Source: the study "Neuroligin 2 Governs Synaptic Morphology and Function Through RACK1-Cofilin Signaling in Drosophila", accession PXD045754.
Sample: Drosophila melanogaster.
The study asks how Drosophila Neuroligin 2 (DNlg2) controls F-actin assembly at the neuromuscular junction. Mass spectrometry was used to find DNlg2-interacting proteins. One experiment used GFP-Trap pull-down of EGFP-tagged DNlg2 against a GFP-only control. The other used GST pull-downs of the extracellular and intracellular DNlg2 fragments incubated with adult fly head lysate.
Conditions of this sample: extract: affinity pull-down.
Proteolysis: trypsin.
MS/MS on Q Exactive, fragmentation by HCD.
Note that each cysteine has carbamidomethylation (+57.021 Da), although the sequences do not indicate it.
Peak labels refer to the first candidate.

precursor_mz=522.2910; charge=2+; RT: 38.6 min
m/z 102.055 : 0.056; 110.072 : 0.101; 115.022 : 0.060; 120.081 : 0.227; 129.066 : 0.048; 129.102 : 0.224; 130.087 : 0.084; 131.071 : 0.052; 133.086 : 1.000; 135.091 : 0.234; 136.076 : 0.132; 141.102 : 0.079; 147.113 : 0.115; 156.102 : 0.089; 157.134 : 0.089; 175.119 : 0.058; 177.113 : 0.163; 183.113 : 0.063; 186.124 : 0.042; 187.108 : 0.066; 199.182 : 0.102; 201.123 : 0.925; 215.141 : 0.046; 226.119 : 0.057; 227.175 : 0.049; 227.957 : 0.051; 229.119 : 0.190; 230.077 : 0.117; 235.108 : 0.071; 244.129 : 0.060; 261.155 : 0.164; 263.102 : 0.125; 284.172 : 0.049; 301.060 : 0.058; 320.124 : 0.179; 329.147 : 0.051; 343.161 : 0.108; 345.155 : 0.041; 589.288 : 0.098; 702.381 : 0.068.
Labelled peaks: [(147.113, "y1 +K"), (261.155, "y2 +N"), (589.288, "y5 +DNV"), (702.381, "y6 +I"), (229.119, "b2 +DI"), (129.102, "y1-H2O"), (130.087, "y1-NH3"), (244.129, "y2-NH3"), (201.123, "a2"), (329.147, "int. DNV"), (343.161, "int. IDN")]
Sequences that fit:
#1 DIIIDNVNK, high
Elemental formula: C45H78N12O16
Intensity explained: 37%
Bond coverage: 5 of 8
From protein: ATP-dependent RNA helicase vasa (vas, P09052)
Residues: 254-262
Species: Drosophila melanogaster
Order not fixed by the main ion series: D1-I2, D5-V7